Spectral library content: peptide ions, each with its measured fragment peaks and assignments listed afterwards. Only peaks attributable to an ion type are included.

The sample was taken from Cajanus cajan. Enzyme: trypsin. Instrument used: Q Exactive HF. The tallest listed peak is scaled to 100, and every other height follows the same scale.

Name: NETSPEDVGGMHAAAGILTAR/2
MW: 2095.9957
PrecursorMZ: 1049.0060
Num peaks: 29
175.119 15 y1
216.098 9 a2
244.093 32 b2
246.156 5 y2
327.129 9 b3-H2O
342.129 40 int. PED
414.162 19 b4-H2O
429.159 9 int. SPED
460.287 9 y4
630.394 23 y6
662.864 6 y14^2
701.430 22 y7
772.468 33 y8
833.423 60 y17^2
843.503 44 y9
876.936 5 y18^2
877.440 7 y18^2 iso1
927.463 6 y19^2
980.563 55 y10
1040.499 15 p-NH3^2
1111.600 8 y11
1168.623 24 y12
1225.645 100 y13
1324.708 42 y14
1325.547 7 b13
1396.573 5 b14
1439.742 20 y15
1665.833 45 y17
1752.868 15 y18
Estimated confidence: 99%

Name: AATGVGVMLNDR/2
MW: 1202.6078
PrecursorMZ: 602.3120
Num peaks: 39
143.082 5 b2
155.082 1 int. AT-H2O
157.098 2 int. GV
158.092 1 y1-NH3
159.076 5 int. TG
173.093 3 int. AT
175.119 22 y1
212.103 4 int. ATG-H2O
214.119 1 int. GVG
226.119 3 b3-H2O
228.135 3 int. LN
230.114 2 int. ATG
240.135 4 int. TGV-H2O
244.129 2 b3
258.145 5 int. TGV
273.120 2 y2-NH3
283.140 11 b4-H2O
288.138 3 int. GVM
301.151 5 b4
313.187 2 int. GVGV
315.166 1 int. TGVG
329.183 3 int. ATGV
372.225 3 a5
382.208 3 b5-H2O
387.162 5 y3-NH3
400.219 1 b5
404.188 6 y3
439.232 2 b6-H2O
500.248 3 y4-NH3
517.273 12 y4
538.300 1 b7-H2O
631.289 3 y5-NH3
648.314 32 y5
747.382 16 y6
787.377 3 y7-NH3
804.404 100 y7
903.473 14 y8
960.494 24 y9
1061.542 10 y10
Estimated confidence: 99%

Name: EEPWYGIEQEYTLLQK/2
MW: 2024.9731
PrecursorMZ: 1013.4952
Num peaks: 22
136.076 14 imm. Y
159.092 10 imm. W
231.096 9 a2
256.144 64 int. PW-CO
258.109 10 int. EQ
258.144 30 y2-NH3
259.093 11 b2
275.171 10 y2
284.139 100 int. PW
338.134 15 b3-H2O
388.256 16 y3
447.202 16 int. PWY
501.340 15 y4
504.226 31 int. PWYG
602.385 11 y5
765.456 14 y6
894.493 14 y7
1151.590 42 y9
1264.671 10 y10
1303.676 9 y11-H2O
1321.699 92 y11
1484.762 66 y12
Estimated confidence: 99%